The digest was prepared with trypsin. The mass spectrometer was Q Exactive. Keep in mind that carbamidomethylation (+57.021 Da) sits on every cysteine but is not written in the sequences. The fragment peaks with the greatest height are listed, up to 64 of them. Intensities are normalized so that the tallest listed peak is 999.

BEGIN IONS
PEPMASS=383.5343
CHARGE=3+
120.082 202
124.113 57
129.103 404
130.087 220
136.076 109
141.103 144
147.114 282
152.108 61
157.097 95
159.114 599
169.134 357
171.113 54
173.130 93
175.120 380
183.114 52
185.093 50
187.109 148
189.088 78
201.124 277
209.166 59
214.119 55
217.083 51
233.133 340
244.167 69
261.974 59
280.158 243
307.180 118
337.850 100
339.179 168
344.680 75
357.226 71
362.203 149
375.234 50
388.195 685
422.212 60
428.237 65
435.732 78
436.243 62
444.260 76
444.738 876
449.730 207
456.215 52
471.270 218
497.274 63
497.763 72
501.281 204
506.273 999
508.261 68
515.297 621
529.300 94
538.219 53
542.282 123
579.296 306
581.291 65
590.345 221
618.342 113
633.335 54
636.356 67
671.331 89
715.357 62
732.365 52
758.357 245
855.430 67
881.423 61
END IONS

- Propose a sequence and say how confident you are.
  M[+15.9949]IISENNRR (very strong)

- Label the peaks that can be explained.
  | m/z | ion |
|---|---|
| 175.120 | y1+ |
| 233.133 | a2+ |
| 280.158 | y4++ |
| 344.680 | y5++ |
| 362.203 | prec-CH4SO+++ |
| 388.195 | y6++ |
| 428.237 | y3-NH3+ |
| 435.732 | y7-H2O++ |
| 444.738 | y7++ |
| 501.281 | y8++ |
| 542.282 | y4-NH3+ |
| 671.331 | y5-NH3+ |
| 758.357 | y6-NH3+ |